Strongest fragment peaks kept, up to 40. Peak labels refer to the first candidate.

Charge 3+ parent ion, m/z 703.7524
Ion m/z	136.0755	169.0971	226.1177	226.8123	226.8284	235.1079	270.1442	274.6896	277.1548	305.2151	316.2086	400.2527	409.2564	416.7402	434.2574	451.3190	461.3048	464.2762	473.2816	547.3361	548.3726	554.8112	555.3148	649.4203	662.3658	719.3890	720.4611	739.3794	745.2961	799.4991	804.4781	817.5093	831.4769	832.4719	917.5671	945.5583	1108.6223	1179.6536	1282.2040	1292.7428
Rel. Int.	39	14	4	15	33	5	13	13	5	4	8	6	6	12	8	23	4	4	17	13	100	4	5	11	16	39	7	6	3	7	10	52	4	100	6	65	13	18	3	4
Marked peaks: imm Y at 136.0755, int. PA at 169.0971, int. YA at 235.1079, int. PAT at 270.1442, y_2++ at 274.6896, int. IY at 277.1548, intact tag at 305.2151, y_3-H2O++ at 316.2086, y_5-H2O++ at 400.2527, y_5++ at 409.2564, b_1 at 434.2574, y_1 at 451.3190, b_2 at 547.3361, y_2 at 548.3726, y_3 at 649.4203, b_3 at 662.3658, b_4 at 719.3890, y_4 at 720.4611, y_5-H2O at 799.4991, a_5 at 804.4781, y_5 at 817.5093, b_5 at 832.4719, a_6 at 917.5671, b_6 at 945.5583, b_7 at 1108.6223, b_8 at 1179.6536, b_9 at 1292.7428
Sequence: [TMTpro]-EIN[Deamidated]GIIYALPATPK[TMTpro] (0.99)
Chemical formula: C86[13C]14H163N17[15N]4O27; Precursor mass error: -1.2 ppm; Share of listed intensity explained: 84%; Cleavages seen: 13 of 13; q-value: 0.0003; Protein match: Putative dehydrogenase (Bd3160, Q6MIJ6); Position in protein: 397-410; Organism: Bdellovibrio bacteriovorus; Order taken from the database: none

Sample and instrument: Digestion enzyme: trypsin. The data come from Orbitrap Fusion Lumos.